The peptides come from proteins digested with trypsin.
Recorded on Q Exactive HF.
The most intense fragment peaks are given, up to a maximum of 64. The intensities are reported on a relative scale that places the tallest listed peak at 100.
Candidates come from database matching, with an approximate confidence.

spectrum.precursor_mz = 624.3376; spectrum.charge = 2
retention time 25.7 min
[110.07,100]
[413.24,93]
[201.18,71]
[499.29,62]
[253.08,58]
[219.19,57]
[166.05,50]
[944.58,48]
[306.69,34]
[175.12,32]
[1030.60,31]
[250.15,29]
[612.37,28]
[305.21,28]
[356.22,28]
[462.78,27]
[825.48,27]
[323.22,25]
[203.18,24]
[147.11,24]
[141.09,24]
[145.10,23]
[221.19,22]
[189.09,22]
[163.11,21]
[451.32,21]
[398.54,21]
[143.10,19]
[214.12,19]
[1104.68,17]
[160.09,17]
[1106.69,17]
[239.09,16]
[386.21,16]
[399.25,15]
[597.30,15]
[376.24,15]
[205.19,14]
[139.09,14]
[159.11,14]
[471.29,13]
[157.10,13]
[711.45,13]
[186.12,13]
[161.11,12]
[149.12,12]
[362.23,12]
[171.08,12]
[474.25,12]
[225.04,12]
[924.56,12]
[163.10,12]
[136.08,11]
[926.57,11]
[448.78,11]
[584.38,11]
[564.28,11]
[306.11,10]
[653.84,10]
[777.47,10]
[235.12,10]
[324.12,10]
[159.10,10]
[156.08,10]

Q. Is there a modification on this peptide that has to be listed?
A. Yes, the peptide has an iTRAQ 8-plex tag on the N-terminus and oxidation on M9.

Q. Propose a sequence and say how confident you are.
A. {"[+304.2054]-GHIVNVASM[+15.9949]": "very high"}

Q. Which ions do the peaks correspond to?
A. 110.07 [imm(H)] | 166.05 [y1] | 189.09 [y2-CH4SO] | 253.08 [y2] | 305.21 [tag ion] | 306.11 [y3-H2O] | 324.12 [y3] | 356.22 [b4^2] | 362.23 [b1] | 413.24 [b5^2] | 462.78 [b6^2] | 471.29 [a2] | 499.29 [b2] | 584.38 [a3] | 612.37 [b3] | 711.45 [b4] | 825.48 [b5] | 924.56 [b6]

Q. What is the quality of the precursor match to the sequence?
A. With a calculated m/z of 624.3396, the error comes to -3.2 ppm.